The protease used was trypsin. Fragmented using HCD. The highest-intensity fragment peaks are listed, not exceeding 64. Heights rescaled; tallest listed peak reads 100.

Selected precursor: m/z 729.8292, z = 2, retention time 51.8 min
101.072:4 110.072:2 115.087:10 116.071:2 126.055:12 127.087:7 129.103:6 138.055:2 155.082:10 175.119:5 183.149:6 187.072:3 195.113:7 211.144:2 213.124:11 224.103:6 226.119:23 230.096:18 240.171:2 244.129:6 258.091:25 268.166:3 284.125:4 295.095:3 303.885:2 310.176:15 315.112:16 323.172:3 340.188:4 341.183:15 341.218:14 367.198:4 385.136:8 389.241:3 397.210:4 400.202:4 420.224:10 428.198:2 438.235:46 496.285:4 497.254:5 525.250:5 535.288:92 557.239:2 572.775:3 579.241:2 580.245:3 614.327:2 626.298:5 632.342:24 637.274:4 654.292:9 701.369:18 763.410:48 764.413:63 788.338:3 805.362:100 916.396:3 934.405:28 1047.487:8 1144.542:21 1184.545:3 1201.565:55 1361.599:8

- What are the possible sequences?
  1. PC(cam)GPIQ(deam)PATC(cam)NSR (prob. 0.99)

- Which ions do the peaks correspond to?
  175.12 = y(1)+; 230.10 = a(2)+; 258.09 = b(2)+; 268.17 = int. GPI; 315.11 = b(3)+; 340.19 = int. PIQ(deam); 397.21 = int. GPIQ(deam); 428.20 = int. C(cam)GPI; 497.25 = a(5)+; 525.25 = b(5)+; 572.78 = y(10)++; 626.30 = a(6)+; 637.27 = y(5)+; 654.29 = b(6)+; 788.34 = y(7)-NH3+; 805.36 = y(7)+; 916.40 = y(8)-H2O+; 934.41 = y(8)+; 1047.49 = y(9)+; 1144.54 = y(10)+; 1184.55 = y(11)-NH3+; 1201.57 = y(11)+; 1361.60 = y(12)+